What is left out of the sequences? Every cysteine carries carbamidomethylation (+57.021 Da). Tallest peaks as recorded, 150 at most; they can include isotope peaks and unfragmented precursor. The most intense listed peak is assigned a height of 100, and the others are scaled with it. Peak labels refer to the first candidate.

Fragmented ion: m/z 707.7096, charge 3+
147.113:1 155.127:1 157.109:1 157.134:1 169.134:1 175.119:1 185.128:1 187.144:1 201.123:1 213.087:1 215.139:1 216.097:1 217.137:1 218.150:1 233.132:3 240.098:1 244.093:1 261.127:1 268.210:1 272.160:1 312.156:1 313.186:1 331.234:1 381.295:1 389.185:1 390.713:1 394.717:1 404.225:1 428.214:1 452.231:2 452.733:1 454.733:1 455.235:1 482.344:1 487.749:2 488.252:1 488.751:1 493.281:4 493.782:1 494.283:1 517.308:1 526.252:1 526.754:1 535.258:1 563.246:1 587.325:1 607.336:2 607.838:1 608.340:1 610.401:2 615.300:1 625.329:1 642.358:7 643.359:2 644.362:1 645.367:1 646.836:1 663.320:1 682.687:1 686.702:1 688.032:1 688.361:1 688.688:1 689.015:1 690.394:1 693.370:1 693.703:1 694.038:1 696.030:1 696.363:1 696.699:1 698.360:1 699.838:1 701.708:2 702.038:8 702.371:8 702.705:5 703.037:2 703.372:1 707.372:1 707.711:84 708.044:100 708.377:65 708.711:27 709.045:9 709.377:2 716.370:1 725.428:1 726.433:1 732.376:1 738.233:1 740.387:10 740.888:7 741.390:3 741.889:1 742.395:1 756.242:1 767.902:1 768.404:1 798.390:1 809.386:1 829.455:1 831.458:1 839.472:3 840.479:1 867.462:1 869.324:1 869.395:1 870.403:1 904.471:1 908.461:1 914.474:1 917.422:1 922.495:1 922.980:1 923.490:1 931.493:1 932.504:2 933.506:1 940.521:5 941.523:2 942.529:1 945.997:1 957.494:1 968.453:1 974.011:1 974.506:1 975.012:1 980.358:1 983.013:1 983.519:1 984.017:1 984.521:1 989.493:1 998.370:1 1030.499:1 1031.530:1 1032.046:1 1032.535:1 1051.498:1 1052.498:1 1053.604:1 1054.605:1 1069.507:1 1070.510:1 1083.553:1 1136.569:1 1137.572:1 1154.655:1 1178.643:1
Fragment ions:
| m/z | ion |
|---|---|
| 175.119 | y1 +R |
| 587.325 | y5 |
| 716.370 | y6 +E |
| 829.455 | y7 +L |
| 493.281 | y8²⁺ +R |
| 607.336 | y10²⁺ +ID |
| 740.387 | y12²⁺ +HE |
| 983.013 | y17²⁺ |
| 642.358 | b6 |
| 908.461 | b8 +HE |
| 454.733 | b8²⁺ |
| 1136.569 | b10 +ID |
| 646.836 | b11²⁺ +R |
| 767.902 | b13²⁺ +LE |
| 974.011 | b17²⁺ |
| 157.109 | y1-H2O |
| 698.360 | y6-H2O |
| 1083.553 | y9-NH3 |
| 625.329 | b6-NH3 |
| 701.708 | prec-H2O³⁺ |
| 702.038 | prec-NH3³⁺ |
| 707.711 | prec³⁺ |
| 455.235 | b8²⁺ M+1 |
| 493.782 | y8²⁺ M+1 |
| 494.283 | y8²⁺ M+2 |
| 607.838 | y10²⁺ M+1 |
| 608.340 | y10²⁺ M+2 |
| 643.359 | b6 M+1 |
| 644.362 | b6 M+2 |
| 702.371 | prec-NH3³⁺ M+1 |
| 702.705 | prec-NH3³⁺ M+2 |
| 703.037 | prec-NH3³⁺ M+3 |
| 708.044 | prec³⁺ M+1 |
| 708.377 | prec³⁺ M+2 |
| 708.711 | prec³⁺ M+3 |
| 740.888 | y12²⁺ M+1 |
| 741.390 | y12²⁺ M+2 |
| 741.889 | y12²⁺ M+3 |
| 768.404 | b13²⁺ M+1 |
| 974.506 | b17²⁺ M+1 |
| 975.012 | b17²⁺ M+2 |
| 983.519 | y17²⁺ M+1 |
| 984.017 | y17²⁺ M+2 |
| 984.521 | y17²⁺ M+3 |
| 1137.572 | b10 M+1 |
Possible sequences: {"RLGLSDHEIDRLELQNGR": "very likely"}
Mods: none; Molecular formula: C88H149N31O30; Precursor error: -0.8 ppm; Bond coverage: 8 of 17

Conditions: The sample derives from Homo sapiens. The proteins underwent trypsin digestion. Fragmentation by HCD.